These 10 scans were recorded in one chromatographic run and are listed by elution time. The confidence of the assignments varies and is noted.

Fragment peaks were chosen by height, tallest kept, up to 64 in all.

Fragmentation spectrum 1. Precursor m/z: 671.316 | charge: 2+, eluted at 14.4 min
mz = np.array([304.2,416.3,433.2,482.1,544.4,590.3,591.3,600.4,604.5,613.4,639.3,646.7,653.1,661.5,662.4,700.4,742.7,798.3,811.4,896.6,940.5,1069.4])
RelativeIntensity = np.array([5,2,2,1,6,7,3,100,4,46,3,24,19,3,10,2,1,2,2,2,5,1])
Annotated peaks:
304.2,y2
433.2,y3
600.4,y4
798.3,y6
544.4,b3
700.4,y6-98
811.4,b6-98
940.5,b7-98
1069.4,b8-98
613.4,a4
662.4,parent-18(2+)
Best candidate: [+229.1629]-SVQPTS[+79.9663]EER [very likely]; [+229.1629]-SVQPT[+79.9663]SEER [long shot]
Molecular formula: C49[13C]4H90N14[15N]O23P
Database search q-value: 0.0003
Protein's organism: Homo sapiens

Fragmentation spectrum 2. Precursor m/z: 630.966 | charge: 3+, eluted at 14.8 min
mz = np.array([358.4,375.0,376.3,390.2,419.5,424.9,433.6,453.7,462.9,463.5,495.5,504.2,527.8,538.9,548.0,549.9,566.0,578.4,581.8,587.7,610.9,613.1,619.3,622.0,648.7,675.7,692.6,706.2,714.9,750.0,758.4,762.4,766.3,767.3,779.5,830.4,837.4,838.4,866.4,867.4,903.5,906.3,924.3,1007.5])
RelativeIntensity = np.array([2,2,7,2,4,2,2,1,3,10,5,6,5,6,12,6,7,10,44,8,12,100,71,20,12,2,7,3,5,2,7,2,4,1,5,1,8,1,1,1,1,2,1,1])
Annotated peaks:
376.3,y1
463.5,y2
578.4,y3
779.5,y5
390.2,y5(2+)
527.8,y8(2+)
766.3,b5
837.4,b6
462.9,b7(2+)
714.9,b12(2+)
758.4,b13(2+)
762.4,y5-17
504.2,b8-18(2+)
548.0,b9-18(2+)
648.7,b11-18(2+) or b11-17(2+)
767.3,b5 isotope
838.4,b6 isotope
Best candidate: [+229.1629]-NS[+79.9663]PSAASTSSNDSK[+229.1629] [likely]; [+229.1629]-NSPS[+79.9663]AASTSSNDSK[+229.1629] [long shot]
Protein's organism: Homo sapiens

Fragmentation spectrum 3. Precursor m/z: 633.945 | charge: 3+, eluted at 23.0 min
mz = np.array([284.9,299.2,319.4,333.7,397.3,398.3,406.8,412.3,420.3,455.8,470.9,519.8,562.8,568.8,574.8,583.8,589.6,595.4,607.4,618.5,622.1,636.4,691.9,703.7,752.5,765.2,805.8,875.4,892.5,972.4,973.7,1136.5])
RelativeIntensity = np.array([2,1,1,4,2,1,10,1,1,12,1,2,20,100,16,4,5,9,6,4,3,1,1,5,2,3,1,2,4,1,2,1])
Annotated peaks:
397.3,b1
333.7,b3(2+)
455.8,b5(2+)
519.8,b6(2+)
583.8,b7(2+)
636.4,y6-98
568.8,y10-98(2+)
703.7,y12-98(2+)
406.8,b5-98(2+)
574.8,b7-18(2+)
618.5,b8-98(2+)
Best candidate: [+229.1629]-S[+79.9663]LREDQQS[+79.9663]FTGSR [very likely]
Molecular formula: C69[13C]4H121N22[15N]O32P2
Protein's organism: Homo sapiens

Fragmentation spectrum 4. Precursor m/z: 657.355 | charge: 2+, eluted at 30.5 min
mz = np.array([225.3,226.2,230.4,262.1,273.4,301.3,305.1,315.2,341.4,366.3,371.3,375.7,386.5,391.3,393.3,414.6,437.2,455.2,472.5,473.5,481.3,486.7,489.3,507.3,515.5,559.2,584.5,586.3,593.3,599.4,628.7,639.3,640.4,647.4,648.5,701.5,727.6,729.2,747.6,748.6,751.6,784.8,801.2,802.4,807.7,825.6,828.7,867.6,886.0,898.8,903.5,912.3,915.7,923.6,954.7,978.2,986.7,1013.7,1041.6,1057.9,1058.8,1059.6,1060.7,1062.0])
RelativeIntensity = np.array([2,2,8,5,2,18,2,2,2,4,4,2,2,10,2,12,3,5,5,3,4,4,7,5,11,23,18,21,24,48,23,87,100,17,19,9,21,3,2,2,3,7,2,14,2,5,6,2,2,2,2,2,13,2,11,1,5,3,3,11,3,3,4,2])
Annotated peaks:
1013.7,y9
301.3,b1
414.6,b2
515.5,b3
628.7,b4
727.6,b5
828.7,b6
489.3,y5-98
701.5,y7-98
391.3,y7-18(2+)
802.4,y8-98
915.7,y9-98
867.6,b7-18
954.7,b8-98
1041.6,b9-98
386.5,a2
648.5,parent-18(2+)
Best candidate: [+229.1629]-AITLVTGS[+79.9663]SR [likely]; [+229.1629]-AITLVTGSS[+79.9663]R [long shot]
Protein's organism: Homo sapiens

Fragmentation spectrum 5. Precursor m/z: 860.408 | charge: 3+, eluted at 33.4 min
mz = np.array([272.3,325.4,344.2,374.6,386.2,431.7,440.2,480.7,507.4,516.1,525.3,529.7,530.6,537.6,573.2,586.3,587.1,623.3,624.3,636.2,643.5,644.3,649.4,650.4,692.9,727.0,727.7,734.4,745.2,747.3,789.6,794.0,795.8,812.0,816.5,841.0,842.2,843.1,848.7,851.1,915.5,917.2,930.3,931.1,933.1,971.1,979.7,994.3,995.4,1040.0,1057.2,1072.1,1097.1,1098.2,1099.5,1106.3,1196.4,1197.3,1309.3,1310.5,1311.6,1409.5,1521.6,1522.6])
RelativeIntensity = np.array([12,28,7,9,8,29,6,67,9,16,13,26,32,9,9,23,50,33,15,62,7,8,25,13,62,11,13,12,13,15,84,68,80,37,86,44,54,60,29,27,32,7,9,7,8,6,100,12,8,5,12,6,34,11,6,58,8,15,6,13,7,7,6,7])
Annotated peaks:
272.3,y2
623.3,y5
994.3,y8
1196.4,y10
1521.6,y13
917.2,y16(2+)
386.2,b1
747.3,b4
374.6,b4(2+)
529.7,b7(2+)
586.3,b8(2+)
636.2,b9(2+)
692.9,b10(2+)
525.3,y5-98
1310.5,y12-98
1522.6,y14-98
1040.0,y18-18(2+)
649.4,b4-98
325.4,b4-98(2+)
537.6,b8-98(2+)
587.1,b9-98(2+)
643.5,b10-98(2+)
727.0,b11-18(2+)
930.3,b15-98(2+)
431.7,b6-98(2+) or y7-18(2+)
480.7,b7-98(2+) or b6(2+)
624.3,y5 isotope
650.4,b4-98 isotope
995.4,y8 isotope
1311.6,y12-98 isotope
Best candidate: [+229.1629]-RPPS[+79.9663]PDVIVLSDNEQPSS[+79.9663]PR [likely]; [+229.1629]-RPPS[+79.9663]PDVIVLSDNEQPS[+79.9663]SPR [long shot]
Protein's organism: Homo sapiens

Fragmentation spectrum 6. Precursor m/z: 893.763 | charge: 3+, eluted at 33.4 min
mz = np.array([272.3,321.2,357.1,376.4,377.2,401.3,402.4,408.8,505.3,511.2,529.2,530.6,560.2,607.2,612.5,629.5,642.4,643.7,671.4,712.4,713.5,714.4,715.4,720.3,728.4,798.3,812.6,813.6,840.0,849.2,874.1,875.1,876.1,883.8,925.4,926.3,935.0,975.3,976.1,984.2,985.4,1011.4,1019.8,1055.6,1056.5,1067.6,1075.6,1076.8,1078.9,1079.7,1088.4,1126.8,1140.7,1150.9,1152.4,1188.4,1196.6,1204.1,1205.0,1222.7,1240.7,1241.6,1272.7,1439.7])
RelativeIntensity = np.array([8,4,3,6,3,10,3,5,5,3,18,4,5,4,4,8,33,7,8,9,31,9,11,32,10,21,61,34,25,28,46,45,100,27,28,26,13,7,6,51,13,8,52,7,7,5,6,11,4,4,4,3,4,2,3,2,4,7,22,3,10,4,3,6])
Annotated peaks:
272.3,y2
401.3,y3
529.2,y4
642.4,y5
713.5,y6
812.6,y7
883.8,y8
1055.6,y10
1126.8,y11
1240.7,y12
560.2,b4
1439.7,b11
720.3,b11(2+)
984.2,b17(2+)
1019.8,b18(2+)
1205.0,b21(2+)
511.2,y4-18
1222.7,y12-18
629.5,b5-98
671.4,b11-98(2+)
728.4,b12-98(2+)
925.4,b16-18(2+)
1204.1,b22-98(2+)
402.4,y3 isotope
714.4,y6 isotope
813.6,y7 isotope
1241.6,y12 isotope
Best candidate: [+229.1629]-ASTAS[+79.9663]PC[+57.0215]NNNINAATAVALQEPR [near certain]
Molecular formula: C104[13C]4H181N33[15N]O41PS
Protein's organism: Homo sapiens

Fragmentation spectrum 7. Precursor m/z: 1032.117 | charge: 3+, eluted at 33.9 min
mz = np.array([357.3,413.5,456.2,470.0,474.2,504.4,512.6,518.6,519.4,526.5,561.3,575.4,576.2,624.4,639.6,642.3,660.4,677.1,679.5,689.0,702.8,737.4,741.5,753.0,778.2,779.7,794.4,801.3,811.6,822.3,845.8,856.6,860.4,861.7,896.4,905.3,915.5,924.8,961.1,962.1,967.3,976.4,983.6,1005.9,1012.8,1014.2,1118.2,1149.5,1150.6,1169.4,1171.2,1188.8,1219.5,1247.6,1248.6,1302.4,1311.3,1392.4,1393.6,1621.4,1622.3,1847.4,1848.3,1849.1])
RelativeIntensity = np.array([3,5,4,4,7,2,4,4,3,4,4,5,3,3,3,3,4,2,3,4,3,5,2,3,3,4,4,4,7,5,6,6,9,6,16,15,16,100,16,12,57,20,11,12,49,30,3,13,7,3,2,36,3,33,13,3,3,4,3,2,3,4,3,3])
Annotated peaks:
519.4,y4
677.1,y6
976.4,y9
1188.8,y11
811.6,y16(2+)
924.8,y18(2+)
1311.3,y24(2+)
474.2,b2
1247.6,b8
737.4,b10(2+)
801.3,b12(2+)
915.5,y18-18(2+)
456.2,b2-18
518.6,b7-98(2+)
575.4,b8-98(2+)
905.3,b15-98(2+)
1149.5,y22(2+) or b8-98
1248.6,b8 isotope
Best candidate: [+229.1629]-EDS[+79.9663]RGS[+79.9663]LIPEGATGFPDQGNTGENTR [very likely]
Molecular formula: C118[13C]4H195N36[15N]O53P2
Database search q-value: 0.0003
Protein's organism: Homo sapiens

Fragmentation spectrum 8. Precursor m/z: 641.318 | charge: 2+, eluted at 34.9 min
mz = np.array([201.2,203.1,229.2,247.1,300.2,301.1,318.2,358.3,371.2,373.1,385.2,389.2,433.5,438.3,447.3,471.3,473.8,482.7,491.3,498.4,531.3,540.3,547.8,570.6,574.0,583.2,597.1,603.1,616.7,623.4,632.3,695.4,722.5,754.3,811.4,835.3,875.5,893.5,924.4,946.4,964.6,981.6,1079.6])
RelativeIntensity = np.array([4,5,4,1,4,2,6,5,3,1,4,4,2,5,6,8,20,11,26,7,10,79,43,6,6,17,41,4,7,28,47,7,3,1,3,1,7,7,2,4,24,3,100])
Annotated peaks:
203.1,y2
318.2,y3
389.2,y4
754.3,y7
811.4,y8
924.4,y9
358.3,b1
471.3,b2
695.4,b4
893.5,b6
964.6,b7
1079.6,b8
300.2,y3-18
371.2,y4-18
875.5,b6-18
946.4,b7-18
981.6,b8-98
547.8,b9-98(2+)
632.3,parent-18(2+)
Best candidate: [+229.1629]-QLGS[+79.9663]PTADLA [near certain]
Molecular formula: C49[13C]4H90N12[15N]O21P
Protein's organism: Homo sapiens

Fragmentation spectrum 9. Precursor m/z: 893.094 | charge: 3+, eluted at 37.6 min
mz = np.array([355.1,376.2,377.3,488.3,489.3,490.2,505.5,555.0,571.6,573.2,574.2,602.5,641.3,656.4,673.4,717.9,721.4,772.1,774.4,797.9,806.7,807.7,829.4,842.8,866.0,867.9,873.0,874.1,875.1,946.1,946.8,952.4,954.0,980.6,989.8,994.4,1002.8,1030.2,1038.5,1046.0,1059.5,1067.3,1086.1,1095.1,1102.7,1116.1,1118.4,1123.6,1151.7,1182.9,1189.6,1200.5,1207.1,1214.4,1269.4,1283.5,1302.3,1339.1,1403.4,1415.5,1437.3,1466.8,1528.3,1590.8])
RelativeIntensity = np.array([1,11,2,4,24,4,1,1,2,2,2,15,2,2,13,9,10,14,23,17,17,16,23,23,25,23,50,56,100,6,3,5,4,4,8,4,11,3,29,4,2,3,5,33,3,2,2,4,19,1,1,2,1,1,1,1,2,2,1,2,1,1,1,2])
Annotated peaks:
376.2,y1
489.3,y2
602.5,y3
673.4,y4
952.4,y14(2+)
574.2,b3
774.4,b5
873.0,b13(2+)
946.8,b14(2+)
1002.8,b15(2+)
1038.5,b16(2+)
1095.1,b17(2+)
656.4,y4-17
721.4,y10-18(2+)
954.0,b15-98(2+)
989.8,b16-98(2+)
1046.0,b17-98(2+)
1086.1,b17-18(2+)
1102.7,b18-98(2+)
1151.7,b18(2+) or y18-18(2+)
377.3,y1 isotope
490.2,y2 isotope
Best candidate: [+229.1629]-QSETVDQNSDS[+79.9663]DEM[+15.9949]LAILK[+229.1629] [toss-up]; [+229.1629]-QSETVDQNS[+79.9663]DSDEM[+15.9949]LAILK[+229.1629] [toss-up]; [+229.1629]-QSET[+79.9663]VDQNSDSDEM[+15.9949]LAILK[+229.1629] [long shot]
Protein's organism: Homo sapiens

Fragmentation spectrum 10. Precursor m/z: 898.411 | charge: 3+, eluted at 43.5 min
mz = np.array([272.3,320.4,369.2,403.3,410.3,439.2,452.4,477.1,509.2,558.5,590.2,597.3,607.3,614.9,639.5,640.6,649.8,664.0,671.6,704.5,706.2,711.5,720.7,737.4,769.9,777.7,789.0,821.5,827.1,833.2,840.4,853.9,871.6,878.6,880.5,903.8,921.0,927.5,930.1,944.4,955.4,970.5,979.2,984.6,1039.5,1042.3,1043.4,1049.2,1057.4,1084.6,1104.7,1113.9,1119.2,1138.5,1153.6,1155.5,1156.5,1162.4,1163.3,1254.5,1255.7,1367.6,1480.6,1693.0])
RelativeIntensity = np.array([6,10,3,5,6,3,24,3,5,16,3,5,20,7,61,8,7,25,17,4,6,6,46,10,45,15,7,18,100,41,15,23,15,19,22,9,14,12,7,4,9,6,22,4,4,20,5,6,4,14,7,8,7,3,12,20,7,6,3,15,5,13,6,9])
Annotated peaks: nothing assigned
Best candidate: unknown

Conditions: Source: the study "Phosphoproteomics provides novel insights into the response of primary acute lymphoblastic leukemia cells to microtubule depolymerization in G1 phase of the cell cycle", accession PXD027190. organism=Homo sapiens. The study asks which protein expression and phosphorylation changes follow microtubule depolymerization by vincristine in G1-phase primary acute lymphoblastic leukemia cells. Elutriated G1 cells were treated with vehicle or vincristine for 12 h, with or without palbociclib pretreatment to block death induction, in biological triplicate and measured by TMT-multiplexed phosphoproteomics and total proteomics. RIPA lysis, FASP trypsin/LysC digestion, TMT10-plex labelling, TiO2 and Fe-NTA phosphopeptide enrichment, basic pH RP fractionation into 18 super-fractions, nanoLC C18, Orbitrap Fusion Lumos SPS-MS3. Sample details: strain: ALL-5 primary acute lymphoblastic leukemia cells; material: cells (G1 phase, elutriated); health: acute lymphoblastic leukemia; medium: Iscove's Modified Dulbecco's Medium with supplements; extract: phosphopeptide enriched (TiO2 and Fe-NTA). Enzyme used for proteolysis: trypsin. Mass spectrometer: Orbitrap Fusion Lumos. Low-resolution MS/MS; allow 0.5 m/z on fragment masses.